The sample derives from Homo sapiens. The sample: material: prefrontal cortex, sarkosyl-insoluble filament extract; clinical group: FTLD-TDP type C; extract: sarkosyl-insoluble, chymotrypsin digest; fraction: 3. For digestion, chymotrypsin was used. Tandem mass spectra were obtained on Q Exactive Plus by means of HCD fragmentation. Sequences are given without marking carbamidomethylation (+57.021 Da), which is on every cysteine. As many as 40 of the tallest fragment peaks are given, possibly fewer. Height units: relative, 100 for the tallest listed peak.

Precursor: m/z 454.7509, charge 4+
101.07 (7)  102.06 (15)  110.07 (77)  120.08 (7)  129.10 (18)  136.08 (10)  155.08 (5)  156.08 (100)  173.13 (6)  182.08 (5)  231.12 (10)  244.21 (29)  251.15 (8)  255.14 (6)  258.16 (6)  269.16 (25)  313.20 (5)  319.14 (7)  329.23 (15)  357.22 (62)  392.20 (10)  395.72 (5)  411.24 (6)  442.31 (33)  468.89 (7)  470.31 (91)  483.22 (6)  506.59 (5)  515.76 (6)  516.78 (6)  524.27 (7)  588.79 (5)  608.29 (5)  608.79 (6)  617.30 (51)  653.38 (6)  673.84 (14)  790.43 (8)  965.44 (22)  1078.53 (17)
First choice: RTVIIGEQEHRIDLH, very high
Mods: none | Formula: C78H130N26O24 | Mass error: -0.3 ppm | Protein: Caytaxin (ATCAY, Q86WG3) | Residues: 155-169 | Observed mass: 1814.974 Da
Annotated peaks: y1 156.08 | y2 269.16 | y6 790.43 | y6²⁺ 395.72 | y8²⁺ 524.27 | y9²⁺ 588.79 | y10²⁺ 617.30 | y11²⁺ 673.84 | b2 258.16 | b3 357.22 | b4 470.31 | y2-H2O 251.15 | y8-NH3²⁺ 515.76 | y10-H2O²⁺ 608.29 | y10-NH3²⁺ 608.79 | a3 329.23 | a4 442.31 | immonium Q 101.07 | immonium E 102.06 | immonium H 110.07